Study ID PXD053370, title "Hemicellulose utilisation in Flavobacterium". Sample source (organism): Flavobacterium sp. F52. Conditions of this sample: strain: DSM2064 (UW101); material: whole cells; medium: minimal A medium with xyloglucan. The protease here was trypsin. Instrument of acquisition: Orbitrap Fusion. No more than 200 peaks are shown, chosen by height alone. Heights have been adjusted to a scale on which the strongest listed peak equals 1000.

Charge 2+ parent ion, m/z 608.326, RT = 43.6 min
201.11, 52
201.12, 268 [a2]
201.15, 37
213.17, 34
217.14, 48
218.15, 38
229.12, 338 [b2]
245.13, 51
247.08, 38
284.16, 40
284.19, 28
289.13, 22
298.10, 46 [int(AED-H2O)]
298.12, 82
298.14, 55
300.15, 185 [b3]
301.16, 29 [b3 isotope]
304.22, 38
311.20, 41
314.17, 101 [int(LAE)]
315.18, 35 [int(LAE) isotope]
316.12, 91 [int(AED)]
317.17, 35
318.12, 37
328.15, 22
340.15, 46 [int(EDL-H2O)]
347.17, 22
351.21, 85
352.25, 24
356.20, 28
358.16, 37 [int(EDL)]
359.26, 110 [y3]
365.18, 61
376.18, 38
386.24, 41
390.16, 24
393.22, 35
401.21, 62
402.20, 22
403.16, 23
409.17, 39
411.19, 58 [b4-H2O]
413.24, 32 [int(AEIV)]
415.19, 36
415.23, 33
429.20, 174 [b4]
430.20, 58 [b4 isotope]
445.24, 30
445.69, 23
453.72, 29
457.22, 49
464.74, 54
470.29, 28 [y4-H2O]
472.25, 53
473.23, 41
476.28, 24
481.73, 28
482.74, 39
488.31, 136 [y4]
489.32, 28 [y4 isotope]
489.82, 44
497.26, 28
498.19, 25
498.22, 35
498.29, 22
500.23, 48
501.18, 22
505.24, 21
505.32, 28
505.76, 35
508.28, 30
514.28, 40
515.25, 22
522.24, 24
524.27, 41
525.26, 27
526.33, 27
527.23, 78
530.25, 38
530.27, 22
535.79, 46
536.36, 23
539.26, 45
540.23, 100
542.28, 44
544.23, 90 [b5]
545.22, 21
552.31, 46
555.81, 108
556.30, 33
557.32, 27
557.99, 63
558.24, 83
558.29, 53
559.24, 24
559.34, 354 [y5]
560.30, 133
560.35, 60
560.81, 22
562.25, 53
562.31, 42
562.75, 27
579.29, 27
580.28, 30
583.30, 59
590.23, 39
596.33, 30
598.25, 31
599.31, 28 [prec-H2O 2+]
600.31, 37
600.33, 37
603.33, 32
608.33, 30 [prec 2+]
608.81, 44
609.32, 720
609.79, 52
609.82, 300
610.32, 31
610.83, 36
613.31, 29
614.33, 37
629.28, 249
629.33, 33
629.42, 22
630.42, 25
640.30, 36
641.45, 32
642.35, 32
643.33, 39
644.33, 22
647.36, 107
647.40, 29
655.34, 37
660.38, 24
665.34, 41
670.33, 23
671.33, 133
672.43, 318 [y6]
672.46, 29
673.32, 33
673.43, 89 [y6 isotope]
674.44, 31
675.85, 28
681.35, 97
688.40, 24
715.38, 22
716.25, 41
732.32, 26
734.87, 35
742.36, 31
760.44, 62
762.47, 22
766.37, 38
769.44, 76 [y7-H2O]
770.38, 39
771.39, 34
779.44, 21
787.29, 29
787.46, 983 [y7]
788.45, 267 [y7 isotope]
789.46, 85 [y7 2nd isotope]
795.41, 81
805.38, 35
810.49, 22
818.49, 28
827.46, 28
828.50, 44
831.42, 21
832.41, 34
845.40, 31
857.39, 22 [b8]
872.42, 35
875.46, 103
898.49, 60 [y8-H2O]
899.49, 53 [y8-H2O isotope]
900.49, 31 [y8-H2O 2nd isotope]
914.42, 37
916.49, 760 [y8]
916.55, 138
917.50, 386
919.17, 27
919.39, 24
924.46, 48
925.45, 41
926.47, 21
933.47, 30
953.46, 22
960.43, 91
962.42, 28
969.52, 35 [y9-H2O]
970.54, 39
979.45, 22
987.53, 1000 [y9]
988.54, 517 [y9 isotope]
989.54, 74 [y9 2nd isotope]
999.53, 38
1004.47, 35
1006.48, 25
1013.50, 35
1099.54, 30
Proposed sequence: DLAEDLAEIVK - 99%
PTMs: none | Chemical formula: C53H90N12O20 | Share of listed intensity explained: 45% | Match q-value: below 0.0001 | Measured neutral mass: 1214.637 Da | Order taken from the database: D1-L2, I9-K11